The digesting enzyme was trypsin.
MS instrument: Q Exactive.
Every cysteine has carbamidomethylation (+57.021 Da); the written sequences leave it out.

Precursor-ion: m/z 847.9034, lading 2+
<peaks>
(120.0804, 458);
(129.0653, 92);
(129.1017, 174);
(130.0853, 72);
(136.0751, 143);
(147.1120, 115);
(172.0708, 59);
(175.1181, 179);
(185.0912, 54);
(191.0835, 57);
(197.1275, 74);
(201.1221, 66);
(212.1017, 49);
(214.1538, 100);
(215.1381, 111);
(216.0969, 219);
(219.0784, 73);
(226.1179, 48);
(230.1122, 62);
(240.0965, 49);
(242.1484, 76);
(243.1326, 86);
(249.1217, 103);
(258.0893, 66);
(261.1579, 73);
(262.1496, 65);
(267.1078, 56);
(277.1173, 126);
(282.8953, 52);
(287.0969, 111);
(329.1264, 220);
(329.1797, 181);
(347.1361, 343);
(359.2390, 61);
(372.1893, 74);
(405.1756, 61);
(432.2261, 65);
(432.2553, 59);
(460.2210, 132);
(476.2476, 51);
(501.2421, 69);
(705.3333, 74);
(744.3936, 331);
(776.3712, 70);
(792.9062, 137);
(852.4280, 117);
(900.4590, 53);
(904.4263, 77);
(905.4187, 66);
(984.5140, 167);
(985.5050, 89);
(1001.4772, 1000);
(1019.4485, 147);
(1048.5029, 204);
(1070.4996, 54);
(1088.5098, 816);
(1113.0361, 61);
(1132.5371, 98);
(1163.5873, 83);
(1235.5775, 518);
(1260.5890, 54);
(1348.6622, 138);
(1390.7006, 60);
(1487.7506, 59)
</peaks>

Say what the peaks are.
[(120.0804, "Imm-F"), (175.1181, "y1"), (185.0912, "SP internal"), (191.0835, "a2"), (201.1221, "IS internal"), (212.1017, "PN internal"), (214.1538, "QL-CO internal"), (216.0969, "SQ internal"), (219.0784, "b2"), (242.1484, "QL internal"), (258.0893, "PC internal"), (261.1579, "LF internal"), (262.1496, "y2"), (329.1264, "b3-H2O"), (329.1797, "SQL internal"), (347.1361, "b3"), (432.2261, "a4"), (432.2553, "y4"), (460.2210, "b4"), (476.2476, "SQLF internal"), (501.2421, "y9²⁺"), (744.3936, "y7"), (904.4263, "y8"), (1001.4772, "y9"), (1070.4996, "y10-H2O"), (1088.5098, "y10"), (1235.5775, "y11"), (1348.6622, "y12")]

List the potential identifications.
{"MSQLFSPCPNTGISR": 0.99}

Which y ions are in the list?
y1, y2, y4, y7, y8, y9, y10, y11 and y12.

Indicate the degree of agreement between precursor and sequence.
The computed m/z is 847.9031; the error is therefore +0.4 ppm.

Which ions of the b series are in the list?
b2, b3 and b4.

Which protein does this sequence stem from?
fructose-2,6-bisphosphate 2-phosphatase (tigarb, A0A671W1H5), residues 255 to 269.